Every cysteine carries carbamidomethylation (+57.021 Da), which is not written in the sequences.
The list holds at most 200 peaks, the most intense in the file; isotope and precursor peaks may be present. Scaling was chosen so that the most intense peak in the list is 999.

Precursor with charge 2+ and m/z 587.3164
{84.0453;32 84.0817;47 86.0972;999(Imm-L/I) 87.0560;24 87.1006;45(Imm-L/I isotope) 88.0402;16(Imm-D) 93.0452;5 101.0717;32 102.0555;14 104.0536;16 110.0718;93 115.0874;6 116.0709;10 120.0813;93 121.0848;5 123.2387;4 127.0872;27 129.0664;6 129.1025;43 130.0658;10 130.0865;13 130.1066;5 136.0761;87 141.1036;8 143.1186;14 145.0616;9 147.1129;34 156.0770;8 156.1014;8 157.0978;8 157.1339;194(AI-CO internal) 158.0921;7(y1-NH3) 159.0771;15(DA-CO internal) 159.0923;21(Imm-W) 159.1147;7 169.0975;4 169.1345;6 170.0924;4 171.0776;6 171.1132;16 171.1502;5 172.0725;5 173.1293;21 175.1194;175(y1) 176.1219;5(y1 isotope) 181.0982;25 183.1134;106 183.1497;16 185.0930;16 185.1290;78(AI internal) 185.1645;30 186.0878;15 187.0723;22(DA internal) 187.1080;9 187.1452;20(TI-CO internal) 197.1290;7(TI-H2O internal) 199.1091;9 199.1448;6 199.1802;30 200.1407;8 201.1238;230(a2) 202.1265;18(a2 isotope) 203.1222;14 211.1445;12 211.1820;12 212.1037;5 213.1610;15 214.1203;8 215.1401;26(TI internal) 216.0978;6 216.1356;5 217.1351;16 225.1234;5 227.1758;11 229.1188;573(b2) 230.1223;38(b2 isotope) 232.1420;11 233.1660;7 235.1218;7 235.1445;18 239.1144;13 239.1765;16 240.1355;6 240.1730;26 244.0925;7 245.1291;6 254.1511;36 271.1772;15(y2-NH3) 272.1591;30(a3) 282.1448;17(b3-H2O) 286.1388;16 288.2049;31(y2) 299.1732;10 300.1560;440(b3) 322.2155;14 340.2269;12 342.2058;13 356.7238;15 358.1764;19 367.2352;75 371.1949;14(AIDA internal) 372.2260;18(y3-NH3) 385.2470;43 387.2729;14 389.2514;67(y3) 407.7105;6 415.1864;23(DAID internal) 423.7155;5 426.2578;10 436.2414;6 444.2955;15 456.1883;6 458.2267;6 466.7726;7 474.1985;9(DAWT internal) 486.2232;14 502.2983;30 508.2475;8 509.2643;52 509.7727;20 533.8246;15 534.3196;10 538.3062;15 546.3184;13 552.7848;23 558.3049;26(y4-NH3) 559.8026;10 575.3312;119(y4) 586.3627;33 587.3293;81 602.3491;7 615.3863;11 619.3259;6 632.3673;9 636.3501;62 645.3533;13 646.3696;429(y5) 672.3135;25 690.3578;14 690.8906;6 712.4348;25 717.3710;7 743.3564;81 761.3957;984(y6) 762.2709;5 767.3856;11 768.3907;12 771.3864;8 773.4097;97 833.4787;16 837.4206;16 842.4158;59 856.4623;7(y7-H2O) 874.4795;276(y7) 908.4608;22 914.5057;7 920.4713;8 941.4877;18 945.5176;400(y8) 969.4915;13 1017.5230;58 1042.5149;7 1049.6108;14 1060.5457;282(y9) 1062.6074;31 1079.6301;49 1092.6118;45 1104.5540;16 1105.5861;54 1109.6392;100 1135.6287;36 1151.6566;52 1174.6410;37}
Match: LDAIDAWTIR (confidence 99%)
PTMs: none
Elemental formula: C53H84N14O16
Calculated mass: 1172.6190 Da
Mass error: -0.6 ppm
Bonds covered: 9 of 9
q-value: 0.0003
Measured neutral mass: 1172.618 Da
Order not shown by the fragments: none

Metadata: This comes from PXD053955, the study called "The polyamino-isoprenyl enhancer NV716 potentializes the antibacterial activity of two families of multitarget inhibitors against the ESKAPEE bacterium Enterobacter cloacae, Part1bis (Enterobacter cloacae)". Species sampled: Enterobacter cloacae. Sample details: strain: ATCC 23355; material: cell lysate; extract: streptavidin enrichment of click-labelled proteins. enzyme=trypsin. These spectra were measured on Q Exactive Plus. Multiply charged fragments may be listed at their singly charged m/z, since the data were charge-deconvoluted.